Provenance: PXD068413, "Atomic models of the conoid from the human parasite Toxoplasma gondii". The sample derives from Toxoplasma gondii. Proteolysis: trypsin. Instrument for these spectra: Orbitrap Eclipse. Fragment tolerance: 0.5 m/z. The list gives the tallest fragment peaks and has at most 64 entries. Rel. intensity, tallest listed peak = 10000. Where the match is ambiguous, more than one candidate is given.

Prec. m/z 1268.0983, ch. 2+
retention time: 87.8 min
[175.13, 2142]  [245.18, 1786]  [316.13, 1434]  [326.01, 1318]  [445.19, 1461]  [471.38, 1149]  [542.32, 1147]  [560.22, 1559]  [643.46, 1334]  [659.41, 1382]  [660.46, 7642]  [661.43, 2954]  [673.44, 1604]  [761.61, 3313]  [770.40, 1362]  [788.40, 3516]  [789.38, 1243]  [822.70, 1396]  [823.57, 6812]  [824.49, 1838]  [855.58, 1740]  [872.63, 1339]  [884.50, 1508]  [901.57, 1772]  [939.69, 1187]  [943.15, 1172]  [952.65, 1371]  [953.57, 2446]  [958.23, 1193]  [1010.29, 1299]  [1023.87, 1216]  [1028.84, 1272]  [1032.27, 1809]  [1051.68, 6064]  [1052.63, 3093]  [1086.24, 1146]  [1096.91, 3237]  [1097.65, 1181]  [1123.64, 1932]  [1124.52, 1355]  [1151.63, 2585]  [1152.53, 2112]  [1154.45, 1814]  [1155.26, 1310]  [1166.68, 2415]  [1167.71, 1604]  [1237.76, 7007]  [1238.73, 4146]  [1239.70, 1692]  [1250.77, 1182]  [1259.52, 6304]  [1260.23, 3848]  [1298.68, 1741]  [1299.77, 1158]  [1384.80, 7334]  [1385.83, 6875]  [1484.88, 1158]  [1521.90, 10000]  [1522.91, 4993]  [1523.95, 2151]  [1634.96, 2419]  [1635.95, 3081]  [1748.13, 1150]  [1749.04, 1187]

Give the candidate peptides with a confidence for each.
EVDEGEELLHFADVEYPTSISR
Confidence: 0.99

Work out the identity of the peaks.
175.13 y1 | 245.18 y2-NH3 | 316.13 a3 | 643.46 y6-NH3 | 659.41 b6 | 660.46 y6 | 661.43 y6 isotope | 761.61 y13++ | 770.40 b7-H2O | 788.40 b7 | 789.38 b7 isotope | 823.57 y7 | 824.49 y7 isotope | 884.50 b8-NH3 | 901.57 b8 | 952.65 y8 | 1032.27 y18++ | 1051.68 y9 | 1052.63 y9 isotope | 1096.91 y19++ | 1123.64 a10 | 1151.63 b10 | 1152.53 b10 isotope | 1154.45 y20++ | 1166.68 y10 | 1167.71 y10 isotope | 1237.76 y11 | 1238.73 y11 isotope | 1259.52 precursor-H2O++ | 1298.68 b11 | 1299.77 b11 isotope | 1384.80 y12 | 1385.83 y12 isotope | 1484.88 b13 | 1521.90 y13 | 1522.91 y13 isotope | 1634.96 y14 | 1748.13 y15 | 1749.04 y15 isotope

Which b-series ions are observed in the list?
b6, b7, b8, b10, b11 and b13.